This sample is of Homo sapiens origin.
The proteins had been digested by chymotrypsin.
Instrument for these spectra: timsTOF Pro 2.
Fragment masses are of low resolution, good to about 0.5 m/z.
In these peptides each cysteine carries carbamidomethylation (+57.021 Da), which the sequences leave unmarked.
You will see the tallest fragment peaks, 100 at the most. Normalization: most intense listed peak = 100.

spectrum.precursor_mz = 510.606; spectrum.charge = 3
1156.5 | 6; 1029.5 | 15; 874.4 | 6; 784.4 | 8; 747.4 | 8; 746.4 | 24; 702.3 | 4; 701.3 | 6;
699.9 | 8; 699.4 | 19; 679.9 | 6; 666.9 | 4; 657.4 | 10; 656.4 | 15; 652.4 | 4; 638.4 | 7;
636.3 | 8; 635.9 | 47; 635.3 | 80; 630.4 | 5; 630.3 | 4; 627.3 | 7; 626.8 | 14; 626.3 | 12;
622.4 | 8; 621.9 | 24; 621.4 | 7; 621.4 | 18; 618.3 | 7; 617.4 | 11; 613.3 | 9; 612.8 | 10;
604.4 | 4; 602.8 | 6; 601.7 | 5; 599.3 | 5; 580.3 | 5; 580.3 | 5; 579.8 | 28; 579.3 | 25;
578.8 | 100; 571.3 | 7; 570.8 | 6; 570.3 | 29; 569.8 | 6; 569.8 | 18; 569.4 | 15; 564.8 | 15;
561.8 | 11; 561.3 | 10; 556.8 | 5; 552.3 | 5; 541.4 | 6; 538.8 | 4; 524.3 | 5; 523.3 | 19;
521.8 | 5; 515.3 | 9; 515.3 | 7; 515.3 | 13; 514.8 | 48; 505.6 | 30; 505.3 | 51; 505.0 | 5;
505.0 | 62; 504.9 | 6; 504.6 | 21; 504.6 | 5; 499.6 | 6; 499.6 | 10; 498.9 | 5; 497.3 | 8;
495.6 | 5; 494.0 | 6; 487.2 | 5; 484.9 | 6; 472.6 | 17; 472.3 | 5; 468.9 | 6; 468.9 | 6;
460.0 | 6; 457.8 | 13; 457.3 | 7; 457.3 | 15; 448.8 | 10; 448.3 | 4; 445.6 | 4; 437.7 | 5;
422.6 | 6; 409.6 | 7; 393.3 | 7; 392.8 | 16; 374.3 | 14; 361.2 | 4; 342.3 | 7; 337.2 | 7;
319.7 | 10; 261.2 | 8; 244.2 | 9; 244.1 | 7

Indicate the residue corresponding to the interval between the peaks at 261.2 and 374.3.
The observed gap, 113.1, agrees with the residue mass of leucine or isoleucine (L/I), 113.1.

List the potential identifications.
GRKLGGSQEDQIKN - high, 99%

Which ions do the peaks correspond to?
{"y2-NH3": 244.2, "y2": 261.2, "b7-H2O(2+)": 319.7, "b3": 342.3, "y3": 374.3, "b8(2+)": 392.8, "y7(2+)": 437.7, "b9(2+)": 457.3, "parent-H2O(3+)": 505.0, "b10(2+)": 514.8, "b6": 569.4, "b11-H2O(2+)": 569.8, "b11(2+)": 578.8, "y5-H2O": 599.3, "y5": 617.4, "b12-H2O(2+)": 626.3, "b12(2+)": 635.3, "b7": 656.4, "b13(2+)": 699.4, "y6": 746.4, "y6 isotope": 747.4, "b8": 784.4, "y7": 874.4, "b11": 1156.5}

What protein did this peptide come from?
Transaldolase (TALDO1, P37837), residues 69 to 82.